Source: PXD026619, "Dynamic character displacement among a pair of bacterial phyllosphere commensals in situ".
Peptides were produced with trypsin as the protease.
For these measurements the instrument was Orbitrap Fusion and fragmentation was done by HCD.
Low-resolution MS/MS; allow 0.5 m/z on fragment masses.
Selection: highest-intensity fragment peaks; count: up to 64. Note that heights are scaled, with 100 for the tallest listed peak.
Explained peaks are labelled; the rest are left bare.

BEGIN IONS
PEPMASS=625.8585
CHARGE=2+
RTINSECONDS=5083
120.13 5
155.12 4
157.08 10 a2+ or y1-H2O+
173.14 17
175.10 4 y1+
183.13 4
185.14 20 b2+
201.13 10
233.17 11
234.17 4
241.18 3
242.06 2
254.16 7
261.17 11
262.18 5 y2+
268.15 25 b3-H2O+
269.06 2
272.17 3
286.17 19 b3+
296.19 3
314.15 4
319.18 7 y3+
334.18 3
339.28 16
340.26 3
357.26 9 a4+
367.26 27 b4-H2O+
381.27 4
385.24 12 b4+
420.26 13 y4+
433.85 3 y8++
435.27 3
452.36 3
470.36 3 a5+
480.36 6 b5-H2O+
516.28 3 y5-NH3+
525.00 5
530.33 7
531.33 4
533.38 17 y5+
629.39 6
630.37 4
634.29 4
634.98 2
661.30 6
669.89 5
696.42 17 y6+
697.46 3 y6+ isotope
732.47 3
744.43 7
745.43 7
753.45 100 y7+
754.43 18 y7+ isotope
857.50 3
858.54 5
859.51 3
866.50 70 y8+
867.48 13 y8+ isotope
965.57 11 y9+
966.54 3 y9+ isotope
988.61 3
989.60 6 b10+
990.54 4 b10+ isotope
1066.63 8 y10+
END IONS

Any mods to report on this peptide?
No modifications to list.

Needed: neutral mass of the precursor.
Using (m/z − 1.00728) × 2, the mass is 1249.702 Da.

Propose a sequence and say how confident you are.
1) LATVIGYLTGSR [almost certain]

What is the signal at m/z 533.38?
It is y5+ at m/z 533.38: the last 5 residues (LTGSR), charge 1+.

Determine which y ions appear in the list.
y1, y2, y3, y4, y5, y6, y7, y8, y9 and y10.

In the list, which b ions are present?
b2, b3, b4 and b10.

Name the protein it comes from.
Acetyl-coenzyme A carboxylase carboxyl transferase subunit beta (accD, A0A147J3F0, Sphingomonas sanguinis), residues 270 to 281.